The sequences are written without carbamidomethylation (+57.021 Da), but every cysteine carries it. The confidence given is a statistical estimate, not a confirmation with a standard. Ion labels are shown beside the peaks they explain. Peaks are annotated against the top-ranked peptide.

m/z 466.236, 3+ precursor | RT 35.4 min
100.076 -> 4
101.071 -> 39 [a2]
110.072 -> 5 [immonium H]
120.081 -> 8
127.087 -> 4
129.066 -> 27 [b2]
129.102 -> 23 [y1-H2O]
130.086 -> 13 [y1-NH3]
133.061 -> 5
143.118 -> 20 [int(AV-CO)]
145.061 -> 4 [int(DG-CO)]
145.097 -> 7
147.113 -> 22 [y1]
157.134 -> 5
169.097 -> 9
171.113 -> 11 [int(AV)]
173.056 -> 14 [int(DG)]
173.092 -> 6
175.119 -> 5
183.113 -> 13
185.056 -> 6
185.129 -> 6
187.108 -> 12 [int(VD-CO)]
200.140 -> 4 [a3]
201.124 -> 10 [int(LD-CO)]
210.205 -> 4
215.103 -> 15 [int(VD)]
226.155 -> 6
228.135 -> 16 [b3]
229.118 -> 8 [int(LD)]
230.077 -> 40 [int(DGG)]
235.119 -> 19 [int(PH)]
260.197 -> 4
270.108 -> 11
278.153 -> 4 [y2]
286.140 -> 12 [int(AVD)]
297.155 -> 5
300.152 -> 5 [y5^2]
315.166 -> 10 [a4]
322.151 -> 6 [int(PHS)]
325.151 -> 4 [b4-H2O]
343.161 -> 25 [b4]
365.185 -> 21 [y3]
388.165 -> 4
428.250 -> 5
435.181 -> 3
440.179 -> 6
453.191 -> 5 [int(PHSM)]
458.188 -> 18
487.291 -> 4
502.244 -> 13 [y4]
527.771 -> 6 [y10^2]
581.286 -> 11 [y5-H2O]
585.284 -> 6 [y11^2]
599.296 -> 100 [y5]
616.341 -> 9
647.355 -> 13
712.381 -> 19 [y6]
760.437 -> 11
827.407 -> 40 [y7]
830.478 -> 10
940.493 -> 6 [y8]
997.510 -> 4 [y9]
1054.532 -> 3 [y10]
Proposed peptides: {"GAVDGGLDIPHSMK": "very high, 99%"}
Modifications: none; Calculated monoisotopic mass: 1395.6816 Da; Cleavages seen: 12 of 13; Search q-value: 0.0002; Observed mass: 1395.686 Da; Order not fixed by the main ion series: G1-A2

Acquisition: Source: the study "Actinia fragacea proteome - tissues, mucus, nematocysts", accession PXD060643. Taxon: Actinia fragacea. The sample: extract: SDT buffer protein extract, trypsin digest. The protease used was trypsin. Instrument: Q Exactive HF; fragmentation: HCD.